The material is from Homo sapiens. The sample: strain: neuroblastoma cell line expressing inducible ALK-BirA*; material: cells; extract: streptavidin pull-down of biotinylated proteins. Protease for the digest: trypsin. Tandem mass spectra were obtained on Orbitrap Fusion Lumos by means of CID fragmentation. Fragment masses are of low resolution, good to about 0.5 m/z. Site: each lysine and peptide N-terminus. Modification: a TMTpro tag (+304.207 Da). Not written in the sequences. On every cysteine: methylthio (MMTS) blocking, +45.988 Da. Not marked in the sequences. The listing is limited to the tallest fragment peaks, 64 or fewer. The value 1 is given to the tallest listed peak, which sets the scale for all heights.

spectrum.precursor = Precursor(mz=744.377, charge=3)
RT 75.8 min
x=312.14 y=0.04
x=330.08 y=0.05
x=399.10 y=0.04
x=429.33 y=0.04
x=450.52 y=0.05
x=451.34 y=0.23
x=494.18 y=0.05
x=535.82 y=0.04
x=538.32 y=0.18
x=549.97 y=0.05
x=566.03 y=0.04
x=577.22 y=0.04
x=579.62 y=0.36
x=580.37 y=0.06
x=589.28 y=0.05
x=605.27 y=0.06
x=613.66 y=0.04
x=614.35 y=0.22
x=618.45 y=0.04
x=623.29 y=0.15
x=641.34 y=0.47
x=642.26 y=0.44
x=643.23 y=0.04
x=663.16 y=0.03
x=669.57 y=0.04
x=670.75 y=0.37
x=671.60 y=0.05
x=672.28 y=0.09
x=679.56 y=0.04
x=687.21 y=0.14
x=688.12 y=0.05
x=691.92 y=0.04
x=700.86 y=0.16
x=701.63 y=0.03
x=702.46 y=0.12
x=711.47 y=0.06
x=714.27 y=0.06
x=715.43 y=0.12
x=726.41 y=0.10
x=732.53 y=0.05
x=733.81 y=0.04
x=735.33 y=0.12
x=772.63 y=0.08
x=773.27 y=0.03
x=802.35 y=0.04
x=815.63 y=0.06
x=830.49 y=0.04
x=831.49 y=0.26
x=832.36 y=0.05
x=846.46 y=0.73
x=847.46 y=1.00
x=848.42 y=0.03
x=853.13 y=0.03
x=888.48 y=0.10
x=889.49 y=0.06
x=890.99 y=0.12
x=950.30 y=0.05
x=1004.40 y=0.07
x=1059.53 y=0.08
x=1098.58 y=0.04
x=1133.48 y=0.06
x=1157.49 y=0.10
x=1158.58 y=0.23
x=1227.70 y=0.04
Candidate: GNLLEGPLEDSDCSK
Assignment confidence: confident
Formula: C81[13C]14H157N19[15N]4O33S2 | Calculated monoisotopic mass: 2230.1107 Da | Backbone bonds with an ion: 10 of 14 | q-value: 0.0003 | Source protein: Very large A-kinase anchor protein (CRYBG3, Q68DQ2) | Protein's organism: Homo sapiens | Observed mass: 2230.109 Da | Stretches of unproven order: G1-L3, P7-L8, D10-S11
Peak annotations:
y1: 451.34
y2: 538.32
b8^2: 549.97
b3: 589.28
b9^2: 614.35
y9^2: 672.28
y3: 687.21
y3 isotope: 688.12
y10^2: 700.86
b4: 702.46
b11^2: 715.43
b12^2: 772.63
y4: 802.35
b5: 831.49
b5 isotope: 832.36
b13^2: 847.46
b6: 888.48
b14^2: 890.99
y6: 1004.40
b8: 1098.58
y7: 1133.48
b9: 1227.70